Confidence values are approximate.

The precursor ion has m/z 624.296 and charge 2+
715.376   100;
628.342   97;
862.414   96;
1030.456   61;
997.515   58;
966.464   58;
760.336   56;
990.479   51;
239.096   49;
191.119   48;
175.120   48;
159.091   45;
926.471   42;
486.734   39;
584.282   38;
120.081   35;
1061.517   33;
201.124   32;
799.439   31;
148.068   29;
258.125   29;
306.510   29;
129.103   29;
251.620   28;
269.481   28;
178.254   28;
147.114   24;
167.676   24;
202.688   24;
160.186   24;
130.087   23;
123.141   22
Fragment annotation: 715.376 = y6, 628.342 = y5, 862.414 = y7, 997.515 = y9-CH4SO, 990.479 = y8, 175.120 = y1, 159.091 = immonium W, 926.471 = y8-CH4SO, 486.734 = y8-H2O^2, 1061.517 = y9, 258.125 = b2
Shortlist:
  WAQM[Oxidation]SPLNER (secure, 99%)
Modified residues: oxidation on M4
Monoisotopic mass: 1246.5765 Da
Share of listed intensity explained: 47%
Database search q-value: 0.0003
Organism: Caenorhabditis elegans
Precursor neutral mass: 1246.577 Da
Order taken from the database: P6-E9

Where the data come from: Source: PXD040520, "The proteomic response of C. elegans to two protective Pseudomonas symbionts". This one is from Caenorhabditis elegans. Conditions of this sample: material: whole body; genotype: wild type; treatment: Escherichia coli OP50 (control); time: 12 h post L4 (young adult); medium: peptone-free medium plates. Protein digestion was performed with trypsin. Fragment spectra were generated by HCD and measured on Orbitrap Fusion Lumos.